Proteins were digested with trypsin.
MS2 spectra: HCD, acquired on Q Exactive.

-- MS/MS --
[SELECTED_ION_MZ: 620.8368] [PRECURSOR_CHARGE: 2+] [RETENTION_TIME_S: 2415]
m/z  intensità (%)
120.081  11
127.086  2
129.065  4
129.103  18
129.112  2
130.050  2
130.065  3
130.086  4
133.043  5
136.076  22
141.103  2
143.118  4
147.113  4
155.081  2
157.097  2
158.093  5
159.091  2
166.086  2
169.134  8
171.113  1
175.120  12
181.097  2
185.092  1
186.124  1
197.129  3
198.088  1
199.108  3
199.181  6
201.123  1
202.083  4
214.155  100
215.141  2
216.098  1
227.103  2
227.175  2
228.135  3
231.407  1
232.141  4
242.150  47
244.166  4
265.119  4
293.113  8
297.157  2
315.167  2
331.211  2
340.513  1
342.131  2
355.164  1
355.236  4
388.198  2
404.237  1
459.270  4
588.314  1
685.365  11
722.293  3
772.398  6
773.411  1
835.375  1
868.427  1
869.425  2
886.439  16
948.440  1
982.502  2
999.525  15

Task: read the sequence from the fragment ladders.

Precursor (2+) at m/z 620.8368: neutral mass 1239.659 Da.

In the y series, reading runs from the C-terminus and begins at water plus a proton (19.018):
y1 175.120: +156.102 = R
y2 232.141: +57.021 = G
y3 331.211: +99.070 = V
y? 459.270: +128.059 = a mass that would fit Q, or A + G
y? 588.314: +129.044 = E
y? 685.365: +97.051 = P
y? 772.398: +87.033 = S
y? 886.439: +114.041 = N
y? 999.525: +113.086 = L/I
The whole peptide (MH+) lies 241.14 above the last y ion, matching a mass that would fit L/I + Q

b series from the N-terminal end, starting value H+ (1.007):
b1 129.065: +128.058 = A with the terminal +57.02
b2 242.150: +113.085 = L/I
b3 355.236: +113.086 = L/I

The steps fix [+57.0215]-ALLNSPE<128.059>VGR, where a mass stands for residues that they leave open. L is written for L/I.

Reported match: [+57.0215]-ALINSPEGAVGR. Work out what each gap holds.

- GA: calculated 128.059, observed 128.059
The peptide's calculated mass is 1239.657 Da.

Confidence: high, 85%
Peak identities: 175.120 = y1, 232.141 = y2, 331.211 = y3, 459.270 = y5, 588.314 = y6, 685.365 = y7, 772.398 = y8, 886.439 = y9, 999.525 = y10, 129.065 = b1, 242.150 = b2, 355.236 = b3, 158.093 = y1-NH3, 868.427 = y9-H2O, 869.425 = y9-NH3, 982.502 = y10-NH3, 214.155 = a2, 129.103 = int VG-CO, 143.118 = int AV-CO, 157.097 = int VG, 171.113 = int AV, 185.092 = int SP, 199.108 = int PE-CO, 199.181 = int LI-CO, 202.083 = int NS, 227.103 = int PE, 227.175 = int LI, 228.135 = int IN, 297.157 = int INS-H2O, 315.167 = int INS, 355.164 = int PEGA